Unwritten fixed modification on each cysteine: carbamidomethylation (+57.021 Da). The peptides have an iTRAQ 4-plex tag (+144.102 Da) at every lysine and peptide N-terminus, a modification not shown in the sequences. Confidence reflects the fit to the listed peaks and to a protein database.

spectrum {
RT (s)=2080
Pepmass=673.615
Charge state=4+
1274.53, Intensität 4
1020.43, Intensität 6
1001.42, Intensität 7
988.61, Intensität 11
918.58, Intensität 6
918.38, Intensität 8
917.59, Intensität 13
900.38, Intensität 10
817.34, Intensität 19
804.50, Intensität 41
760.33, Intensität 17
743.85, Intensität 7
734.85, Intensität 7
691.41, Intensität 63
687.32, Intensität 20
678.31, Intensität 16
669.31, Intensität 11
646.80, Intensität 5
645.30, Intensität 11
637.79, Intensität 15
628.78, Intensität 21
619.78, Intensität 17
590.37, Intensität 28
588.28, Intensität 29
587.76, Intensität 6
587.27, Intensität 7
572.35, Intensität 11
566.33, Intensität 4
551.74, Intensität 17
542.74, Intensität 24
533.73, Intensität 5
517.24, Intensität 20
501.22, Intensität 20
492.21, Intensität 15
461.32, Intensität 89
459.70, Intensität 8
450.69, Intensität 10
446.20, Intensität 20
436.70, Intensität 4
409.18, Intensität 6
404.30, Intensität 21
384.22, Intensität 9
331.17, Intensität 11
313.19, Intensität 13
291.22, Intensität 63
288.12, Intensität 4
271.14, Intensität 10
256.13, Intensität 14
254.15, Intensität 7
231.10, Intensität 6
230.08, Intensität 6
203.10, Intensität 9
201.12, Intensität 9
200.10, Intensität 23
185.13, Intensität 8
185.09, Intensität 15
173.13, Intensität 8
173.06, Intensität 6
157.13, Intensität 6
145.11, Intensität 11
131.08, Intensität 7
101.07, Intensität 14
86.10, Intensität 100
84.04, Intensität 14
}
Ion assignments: 84.04 [immonium E-H2O], 86.10 [immonium L/I], 101.07 [immonium Q], 157.13 [LA-CO internal], 173.06 [GD internal], 173.13 [TV-CO internal], 185.09 [TT-H2O internal], 185.13 [LA internal], 200.10 [AQ internal], 201.12 [TV internal], 203.10 [TT internal], 230.08 [GDG internal], 231.10 [TE internal], 271.14 [AQA internal], 288.12 [TEG internal], 291.22 [y1], 313.19 [LAQ internal], 331.17 [b2], 384.22 [LAQA internal], 404.30 [y2], 446.20 [b3], 461.32 [y3], 517.24 [b4], 572.35 [y4-H2O], 588.28 [b5], 590.37 [y4], 645.30 [b6], 691.41 [y5], 760.33 [b7], 804.50 [y6], 817.34 [b8], 900.38 [b9-H2O], 917.59 [y7]
Peptide: AN(deam)DAAGDGTTTATVLAQAIITEGLK
Confidence in the match: very strong, 98%
Modifications: deamidation on N2
Formula: C109[13C]6H195N29[15N]2O42
Intensity explained: 69%
Neutral mass: 2690.431 Da

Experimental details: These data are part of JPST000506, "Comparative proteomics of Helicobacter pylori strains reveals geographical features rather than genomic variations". Sample details: organism: Helicobacter pylori. The proteins underwent trypsin digestion.